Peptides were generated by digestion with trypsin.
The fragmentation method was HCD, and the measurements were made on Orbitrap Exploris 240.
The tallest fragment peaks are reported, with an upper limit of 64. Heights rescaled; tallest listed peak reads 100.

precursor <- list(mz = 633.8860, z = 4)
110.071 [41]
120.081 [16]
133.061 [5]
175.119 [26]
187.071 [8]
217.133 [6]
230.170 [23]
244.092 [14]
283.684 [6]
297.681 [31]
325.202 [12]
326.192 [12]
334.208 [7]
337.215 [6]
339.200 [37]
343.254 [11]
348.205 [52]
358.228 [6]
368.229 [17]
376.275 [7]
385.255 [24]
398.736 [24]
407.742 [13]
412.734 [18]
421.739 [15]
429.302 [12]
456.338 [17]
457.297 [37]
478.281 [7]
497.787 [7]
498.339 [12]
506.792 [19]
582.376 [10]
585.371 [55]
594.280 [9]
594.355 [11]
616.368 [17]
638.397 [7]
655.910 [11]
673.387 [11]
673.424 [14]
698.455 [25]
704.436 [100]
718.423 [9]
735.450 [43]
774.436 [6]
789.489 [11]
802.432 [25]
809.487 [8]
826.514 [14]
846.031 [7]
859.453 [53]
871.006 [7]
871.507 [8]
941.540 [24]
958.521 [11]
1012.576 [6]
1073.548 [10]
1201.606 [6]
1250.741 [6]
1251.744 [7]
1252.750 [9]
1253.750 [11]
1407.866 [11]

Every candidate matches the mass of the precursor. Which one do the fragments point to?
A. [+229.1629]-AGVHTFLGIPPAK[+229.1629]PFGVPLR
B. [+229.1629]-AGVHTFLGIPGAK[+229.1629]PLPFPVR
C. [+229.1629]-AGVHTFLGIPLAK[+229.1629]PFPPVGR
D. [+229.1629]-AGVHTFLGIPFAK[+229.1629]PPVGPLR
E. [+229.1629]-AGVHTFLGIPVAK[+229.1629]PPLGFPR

Answer: D, [+229.1629]-AGVHTFLGIPFAK[+229.1629]PPVGPLR. Compare the matched b and y ions: 16 for A, 15 for B, 15 for C, 20 for D and 15 for E.

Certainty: near certain
Interpreted peaks: imm(H) 110.071, imm(F) 120.081, y1 175.119, cleaved tag 230.170, b4++ 297.681, b5-H2O++ 339.200, b5++ 348.205, b2 358.228, y7++ 368.229, y3 385.255, b6-H2O++ 412.734, b6++ 421.739, a3 429.302, b3 457.297, b7++ 478.281, b8-H2O++ 497.787, b8++ 506.792, y9++ 582.376, b4 594.355, y6 638.397, y10++ 655.910, int PFAK[+229.1629] 673.424, y11++ 704.436, y7-NH3 718.423, y7 735.450, y13++ 789.489, y14++ 846.031, b8 1012.576, y11 1407.866
Probably mixed in: [+229.1629]-ILC[+57.0215]GEGVDQLSLPLR, 3+, precursor 633.69. Ions: b2 456.338, y4 498.339, y5 585.371, b3 616.368, b4 673.387, y6 698.455, b5 802.432, y7 826.514, b6 859.453, y8 941.540, b7 958.521, b8 1073.548, b9 1201.606